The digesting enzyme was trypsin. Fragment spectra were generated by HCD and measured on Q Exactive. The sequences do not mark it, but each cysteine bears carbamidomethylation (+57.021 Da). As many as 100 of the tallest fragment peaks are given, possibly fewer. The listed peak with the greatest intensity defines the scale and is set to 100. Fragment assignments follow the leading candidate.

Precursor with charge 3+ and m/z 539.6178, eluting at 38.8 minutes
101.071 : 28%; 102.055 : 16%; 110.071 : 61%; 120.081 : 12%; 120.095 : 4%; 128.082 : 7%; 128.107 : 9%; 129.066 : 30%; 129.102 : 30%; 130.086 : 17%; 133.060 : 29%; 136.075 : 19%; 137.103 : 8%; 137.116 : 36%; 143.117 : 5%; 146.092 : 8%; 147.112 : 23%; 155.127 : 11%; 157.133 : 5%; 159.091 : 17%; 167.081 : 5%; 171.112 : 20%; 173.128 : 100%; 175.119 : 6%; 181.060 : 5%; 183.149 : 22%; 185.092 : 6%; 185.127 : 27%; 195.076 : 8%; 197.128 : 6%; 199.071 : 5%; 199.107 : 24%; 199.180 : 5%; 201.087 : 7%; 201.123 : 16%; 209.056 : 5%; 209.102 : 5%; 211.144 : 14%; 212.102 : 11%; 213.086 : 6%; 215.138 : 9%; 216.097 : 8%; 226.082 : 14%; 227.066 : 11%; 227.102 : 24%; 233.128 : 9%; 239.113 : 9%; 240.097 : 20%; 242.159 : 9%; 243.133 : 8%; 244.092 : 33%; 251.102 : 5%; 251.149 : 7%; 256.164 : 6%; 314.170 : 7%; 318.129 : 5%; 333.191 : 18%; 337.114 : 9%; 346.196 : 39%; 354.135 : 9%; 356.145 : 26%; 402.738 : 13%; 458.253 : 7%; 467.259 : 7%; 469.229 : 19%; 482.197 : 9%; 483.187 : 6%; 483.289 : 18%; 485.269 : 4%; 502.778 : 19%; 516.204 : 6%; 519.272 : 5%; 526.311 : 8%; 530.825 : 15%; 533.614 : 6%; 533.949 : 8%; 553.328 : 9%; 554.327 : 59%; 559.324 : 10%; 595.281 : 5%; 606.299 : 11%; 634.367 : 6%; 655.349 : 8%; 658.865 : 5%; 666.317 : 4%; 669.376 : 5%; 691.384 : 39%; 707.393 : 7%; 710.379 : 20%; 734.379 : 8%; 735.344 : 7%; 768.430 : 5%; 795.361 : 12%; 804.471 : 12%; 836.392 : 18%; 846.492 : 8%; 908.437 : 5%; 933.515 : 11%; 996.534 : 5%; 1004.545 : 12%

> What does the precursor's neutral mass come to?
Evaluating 3 × (m/z − 1.00728) gives 1615.832 Da.

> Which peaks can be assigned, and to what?
101.071 is a1 | 102.055 is immonium E | 110.071 is immonium H | 185.127 is y1 | 239.113 is b2-H2O | 240.097 is b2-NH3 | 256.164 is y2 | 314.170 is int ELA | 346.196 is y6 2+ | 354.135 is b3-NH3 | 402.738 is y7 2+ | 458.253 is y8-H2O 2+ | 467.259 is y8 2+ | 482.197 is b4-H2O | 483.187 is b4-NH3 | 483.289 is y4 | 502.778 is y9 2+ | 533.614 is precursor-H2O 3+ | 533.949 is precursor-H2O 3+ isotope | 554.327 is y5 | 559.324 is y10 2+ | 595.281 is b5-H2O | 666.317 is b6-H2O | 691.384 is y6 | 795.361 is b7-H2O | 804.471 is y7 | 908.437 is b8-H2O | 933.515 is y8 | 1004.545 is y9

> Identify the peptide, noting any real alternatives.
QQNELAELHANLAR[Label:13C(6)15N(4)]
Chance of being right: 0.99
Other possibilities: none close